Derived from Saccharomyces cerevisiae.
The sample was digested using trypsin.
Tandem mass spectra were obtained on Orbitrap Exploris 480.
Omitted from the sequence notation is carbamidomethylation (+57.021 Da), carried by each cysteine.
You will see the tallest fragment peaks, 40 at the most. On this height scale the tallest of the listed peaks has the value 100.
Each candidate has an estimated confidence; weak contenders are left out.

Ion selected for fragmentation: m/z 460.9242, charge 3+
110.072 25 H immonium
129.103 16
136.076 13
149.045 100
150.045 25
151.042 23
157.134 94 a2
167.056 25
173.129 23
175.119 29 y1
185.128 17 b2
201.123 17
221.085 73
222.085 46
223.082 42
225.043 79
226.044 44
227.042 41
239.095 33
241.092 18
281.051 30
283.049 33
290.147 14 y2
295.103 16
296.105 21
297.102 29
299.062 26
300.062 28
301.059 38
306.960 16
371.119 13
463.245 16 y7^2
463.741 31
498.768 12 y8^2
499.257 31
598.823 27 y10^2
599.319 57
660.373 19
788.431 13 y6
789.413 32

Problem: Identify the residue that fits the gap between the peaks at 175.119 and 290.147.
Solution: Gap of 115.028 observed, consistent with residue mass 115.027 for aspartate (D).

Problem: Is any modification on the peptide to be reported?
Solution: None.

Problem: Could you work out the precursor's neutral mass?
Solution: By the relation M = (m/z − 1.00728) × 3, M is 1379.751 Da.

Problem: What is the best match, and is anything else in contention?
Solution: ALSLAHELKQDR (confidence 99%)

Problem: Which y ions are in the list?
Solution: y1, y2, y6, y7, y8 and y10.

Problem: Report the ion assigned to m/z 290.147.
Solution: What appears at m/z 290.147 is y2, namely the last 2 residues (DR), charge 1+.

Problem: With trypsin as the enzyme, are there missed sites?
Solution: Cleavage did not occur after K9; the total is 1.